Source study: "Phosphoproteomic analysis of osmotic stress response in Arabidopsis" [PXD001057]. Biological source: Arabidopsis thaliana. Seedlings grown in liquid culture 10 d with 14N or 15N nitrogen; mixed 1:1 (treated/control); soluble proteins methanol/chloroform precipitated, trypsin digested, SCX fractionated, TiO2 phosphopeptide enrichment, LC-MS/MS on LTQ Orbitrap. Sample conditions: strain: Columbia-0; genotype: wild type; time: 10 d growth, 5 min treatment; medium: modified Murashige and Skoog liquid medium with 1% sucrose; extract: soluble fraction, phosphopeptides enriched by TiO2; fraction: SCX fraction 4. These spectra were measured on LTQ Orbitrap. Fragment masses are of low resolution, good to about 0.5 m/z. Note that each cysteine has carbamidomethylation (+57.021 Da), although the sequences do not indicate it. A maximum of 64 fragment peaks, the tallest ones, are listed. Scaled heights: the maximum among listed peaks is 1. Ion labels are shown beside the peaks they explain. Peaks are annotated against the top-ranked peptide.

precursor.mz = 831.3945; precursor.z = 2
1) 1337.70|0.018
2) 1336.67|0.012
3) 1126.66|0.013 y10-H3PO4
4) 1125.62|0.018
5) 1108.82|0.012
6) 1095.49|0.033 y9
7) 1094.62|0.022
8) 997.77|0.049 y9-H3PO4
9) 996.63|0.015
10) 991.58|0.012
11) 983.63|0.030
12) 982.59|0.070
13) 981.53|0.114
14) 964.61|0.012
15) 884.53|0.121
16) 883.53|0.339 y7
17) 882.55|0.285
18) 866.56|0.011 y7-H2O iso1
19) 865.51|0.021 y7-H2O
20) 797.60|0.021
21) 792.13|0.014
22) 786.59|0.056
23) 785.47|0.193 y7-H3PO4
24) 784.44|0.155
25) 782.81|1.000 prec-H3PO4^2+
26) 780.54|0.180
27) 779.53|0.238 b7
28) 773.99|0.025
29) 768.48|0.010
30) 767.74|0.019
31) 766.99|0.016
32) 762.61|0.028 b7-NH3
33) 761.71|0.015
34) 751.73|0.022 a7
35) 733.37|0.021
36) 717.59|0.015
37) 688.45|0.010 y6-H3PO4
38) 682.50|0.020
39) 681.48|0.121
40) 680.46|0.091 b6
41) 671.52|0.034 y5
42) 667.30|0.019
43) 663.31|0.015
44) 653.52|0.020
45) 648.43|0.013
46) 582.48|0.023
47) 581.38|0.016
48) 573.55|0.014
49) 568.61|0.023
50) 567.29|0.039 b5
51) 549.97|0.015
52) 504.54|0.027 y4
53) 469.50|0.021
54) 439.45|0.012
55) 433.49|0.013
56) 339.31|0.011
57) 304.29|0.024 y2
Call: VPQLEIVPN(+0.98)S(+79.97)AEER - 95%
Chemical formula: C68H113N18O28P
Calculated monoisotopic mass: 1660.7709 Da
Precursor mass error: +2.1 ppm
Intensity explained: 57%